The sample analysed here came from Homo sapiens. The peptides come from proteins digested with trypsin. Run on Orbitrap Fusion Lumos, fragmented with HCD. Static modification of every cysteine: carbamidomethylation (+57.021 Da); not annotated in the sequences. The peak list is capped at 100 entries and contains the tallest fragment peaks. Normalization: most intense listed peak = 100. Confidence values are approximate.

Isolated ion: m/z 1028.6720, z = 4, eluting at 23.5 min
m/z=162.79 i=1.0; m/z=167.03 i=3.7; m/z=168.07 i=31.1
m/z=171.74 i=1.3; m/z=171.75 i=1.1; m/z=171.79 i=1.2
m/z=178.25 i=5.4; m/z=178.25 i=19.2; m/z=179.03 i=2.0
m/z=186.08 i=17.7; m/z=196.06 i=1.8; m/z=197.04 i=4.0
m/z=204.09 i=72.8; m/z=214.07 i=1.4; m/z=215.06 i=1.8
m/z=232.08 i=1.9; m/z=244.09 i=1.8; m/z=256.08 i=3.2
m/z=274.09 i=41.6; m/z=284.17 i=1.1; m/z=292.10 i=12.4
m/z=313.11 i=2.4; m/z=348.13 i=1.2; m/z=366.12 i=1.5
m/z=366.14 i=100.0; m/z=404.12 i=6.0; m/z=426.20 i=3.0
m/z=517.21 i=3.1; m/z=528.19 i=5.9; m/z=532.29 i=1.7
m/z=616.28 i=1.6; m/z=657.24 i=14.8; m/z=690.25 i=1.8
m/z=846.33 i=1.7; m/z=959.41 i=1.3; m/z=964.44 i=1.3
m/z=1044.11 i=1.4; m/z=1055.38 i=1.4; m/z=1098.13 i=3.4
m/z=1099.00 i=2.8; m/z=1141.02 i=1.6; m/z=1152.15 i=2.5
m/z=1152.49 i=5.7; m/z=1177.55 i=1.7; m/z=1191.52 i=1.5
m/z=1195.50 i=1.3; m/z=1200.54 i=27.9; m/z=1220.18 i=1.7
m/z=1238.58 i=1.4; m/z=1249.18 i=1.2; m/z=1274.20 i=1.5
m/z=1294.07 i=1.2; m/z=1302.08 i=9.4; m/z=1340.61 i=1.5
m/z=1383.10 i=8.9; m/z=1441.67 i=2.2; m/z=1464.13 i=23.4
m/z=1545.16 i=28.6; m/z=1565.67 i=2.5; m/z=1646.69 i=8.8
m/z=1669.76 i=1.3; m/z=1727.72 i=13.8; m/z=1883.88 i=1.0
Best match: DQCIVDDITYNVN(+1913.68)DTFHK selected as M+1 90%
Modifications: an N-glycan of composition HexNAc4Hex5NeuAc1 on N13
Molecular formula: C167H260N30O87S
Calculated monoisotopic mass: 4109.6564 Da
Explained intensity: 78%
Bond coverage: 8 of 17
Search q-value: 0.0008
Source protein: Fibronectin (FN1, P02751)
Location: 516-533
Measured neutral mass: 4110.659 Da (M+1 peak)
Stretches of unproven order: D1-Q2, T9-D14, T15-F16, H17-K18
Identified fragments: 168.07 -> HexNAc-2H2O, 186.08 -> HexNAc-H2O, 204.09 -> HexNAc, 244.09 -> b_2, 274.09 -> NeuAc-H2O, 284.17 -> y_2, 292.10 -> NeuAc, 366.14 -> HexHexNAc, 404.12 -> b_3, 517.21 -> b_4, 528.19 -> Hex2HexNAc, 532.29 -> y_4, 616.28 -> b_5, 657.24 -> HexHexNAcNeuAc, 846.33 -> b_7, 959.41 -> b_8, 1099.00 -> Y0++, 1200.54 -> Y1++, 1238.58 -> y_10, 1302.08 -> Y2++, 1383.10 -> Y3++, 1464.13 -> Y4++, 1545.16 -> Y5++